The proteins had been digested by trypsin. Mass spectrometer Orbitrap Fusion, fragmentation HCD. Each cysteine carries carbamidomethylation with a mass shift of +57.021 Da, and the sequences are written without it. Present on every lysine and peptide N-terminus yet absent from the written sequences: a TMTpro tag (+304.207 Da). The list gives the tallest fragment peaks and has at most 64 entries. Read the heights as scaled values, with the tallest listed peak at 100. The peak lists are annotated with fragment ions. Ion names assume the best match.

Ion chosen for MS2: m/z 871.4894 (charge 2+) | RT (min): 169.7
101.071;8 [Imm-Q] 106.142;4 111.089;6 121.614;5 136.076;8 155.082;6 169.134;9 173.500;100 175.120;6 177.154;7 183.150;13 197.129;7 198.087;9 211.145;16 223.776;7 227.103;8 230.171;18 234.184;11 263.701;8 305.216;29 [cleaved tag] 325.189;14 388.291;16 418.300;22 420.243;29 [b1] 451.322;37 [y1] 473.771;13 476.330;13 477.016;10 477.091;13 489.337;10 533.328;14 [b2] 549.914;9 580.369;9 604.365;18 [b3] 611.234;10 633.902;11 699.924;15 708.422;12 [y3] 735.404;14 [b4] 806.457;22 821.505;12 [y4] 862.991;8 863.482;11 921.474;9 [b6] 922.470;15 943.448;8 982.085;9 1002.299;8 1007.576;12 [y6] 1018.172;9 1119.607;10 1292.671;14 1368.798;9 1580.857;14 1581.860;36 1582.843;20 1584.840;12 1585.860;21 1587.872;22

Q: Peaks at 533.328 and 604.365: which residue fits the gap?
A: The residue matching the gap of 71.037 is alanine (A), residue mass 71.037.

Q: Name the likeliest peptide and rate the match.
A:
- DLAMADLEQK (prob. 98%)

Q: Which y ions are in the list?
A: y1, y3, y4 and y6.

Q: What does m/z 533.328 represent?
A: The peak at m/z 533.328 is the ion b2, which here means the first 2 residues (DL), charge 1+.